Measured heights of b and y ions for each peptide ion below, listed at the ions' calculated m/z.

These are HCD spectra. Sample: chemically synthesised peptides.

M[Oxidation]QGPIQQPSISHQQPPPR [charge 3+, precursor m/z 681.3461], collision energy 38
1) 175.119 | 7 y1
2) 233.642 | 1 y4²⁺
3) 272.172 | 8 y2
4) 276.101 | 34 b2
5) 333.123 | 17 b3
6) 369.224 | 20 y3
7) 430.230 | 6 y7²⁺
8) 466.277 | 100 y4
9) 473.746 | 6 y8²⁺
10) 530.288 | 3 y9²⁺
11) 543.260 | 5 b5
12) 573.804 | 5 y10²⁺
13) 594.336 | 19 y5
14) 622.331 | 33 y11²⁺
15) 671.318 | 3 b6
16) 722.394 | 30 y6
17) 750.389 | 3 y13²⁺
18) 799.377 | 2 b7
19) 855.458 | 3 y15²⁺
20) 859.453 | 20 y7
21) 946.485 | 36 y8
22) 1059.569 | 8 y9
23) 1146.601 | 10 y10
24) 1243.654 | 72 y11
25) 1371.713 | 9 y12
26) 1499.771 | 2 y13

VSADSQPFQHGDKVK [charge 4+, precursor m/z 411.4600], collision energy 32
1) 147.113 | 40 y1
2) 187.108 | 32 b2
3) 246.181 | 17 y2
4) 258.145 | 5 b3
5) 342.195 | 10 y6²⁺
6) 352.526 | 14 y9³⁺
7) 373.172 | 46 b4
8) 374.276 | 19 y3
9) 460.204 | 21 b5
10) 479.759 | 30 y8²⁺
11) 489.303 | 5 y4
12) 528.285 | 100 y9²⁺
13) 546.325 | 35 y5
14) 549.254 | 7 b10²⁺
15) 683.383 | 53 y6
16) 693.344 | 5 y12²⁺
17) 811.442 | 14 y7
18) 958.510 | 16 y8
19) 1055.563 | 9 y9

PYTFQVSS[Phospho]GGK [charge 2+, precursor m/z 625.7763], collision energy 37
1) 147.113 | 48 y1
2) 204.134 | 30 y2
3) 261.123 | 100 b2
4) 261.156 | 18 y3
5) 362.171 | 42 b3

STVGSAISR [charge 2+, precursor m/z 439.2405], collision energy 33
1) 175.119 | 6 y1
2) 189.087 | 18 b2
3) 262.151 | 4 y2
4) 375.235 | 6 y3
5) 446.272 | 9 y4
6) 533.304 | 17 y5
7) 590.326 | 100 y6
8) 689.394 | 48 y7

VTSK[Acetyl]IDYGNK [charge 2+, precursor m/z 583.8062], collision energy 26
1) 147.113 | 5 y1
2) 201.123 | 36 b2
3) 261.156 | 4 y2
4) 318.177 | 11 y3
5) 440.232 | 16 y7²⁺
6) 458.261 | 6 b4
7) 481.241 | 25 y4
8) 483.748 | 44 y8²⁺
9) 534.272 | 39 y9²⁺
10) 571.345 | 4 b5
11) 596.267 | 35 y5
12) 686.372 | 4 b6
13) 709.352 | 54 y6
14) 879.457 | 20 y7
15) 966.489 | 100 y8
16) 1067.537 | 25 y9

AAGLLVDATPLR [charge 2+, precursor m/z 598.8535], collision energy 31
1) 143.081 | 11 b2
2) 175.119 | 4 y1
3) 200.103 | 41 b3
4) 313.187 | 41 b4
5) 385.256 | 15 y3
6) 426.271 | 17 b5
7) 486.303 | 12 y4
8) 525.340 | 3 b6
9) 557.341 | 36 y5
10) 672.367 | 79 y6
11) 771.436 | 100 y7
12) 884.520 | 82 y8
13) 997.604 | 3 y9
14) 1054.625 | 13 y10

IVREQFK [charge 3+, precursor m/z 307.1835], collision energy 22
1) 147.113 | 6 y1
2) 294.181 | 2 y2
3) 354.195 | 17 y5²⁺
4) 403.730 | 100 y6²⁺

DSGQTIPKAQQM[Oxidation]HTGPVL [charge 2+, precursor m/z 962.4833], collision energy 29
1) 203.066 | 13 b2
2) 260.088 | 3 b3
3) 328.223 | 20 y3
4) 385.245 | 15 y4
5) 388.146 | 27 b4
6) 486.292 | 13 y5
7) 489.194 | 76 b5
8) 602.278 | 31 b6
9) 623.351 | 25 y6
10) 661.848 | 62 y12²⁺
11) 718.390 | 9 y13²⁺
12) 719.841 | 11 b13²⁺
13) 768.914 | 8 y14²⁺
14) 770.365 | 39 b14²⁺
15) 798.875 | 21 b15²⁺
16) 847.402 | 6 b16²⁺
17) 861.454 | 7 y16²⁺
18) 896.936 | 41 b17²⁺
19) 898.445 | 25 y8
20) 904.970 | 20 y17²⁺
21) 1026.504 | 12 y9
22) 1097.541 | 15 y10
23) 1225.636 | 4 y11
24) 1322.688 | 100 y12
25) 1438.674 | 5 b13

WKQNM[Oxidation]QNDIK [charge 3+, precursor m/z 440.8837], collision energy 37
1) 147.113 | 99 y1
2) 222.124 | 5 b3²⁺
3) 260.197 | 100 y2
4) 315.182 | 5 b2
5) 352.663 | 2 b5²⁺
6) 375.224 | 10 y3
7) 443.240 | 6 b3
8) 489.267 | 17 y4
9) 557.283 | 2 b4
10) 567.782 | 2 y9²⁺
11) 617.325 | 7 y5
12) 764.361 | 2 y6
13) 878.404 | 2 y7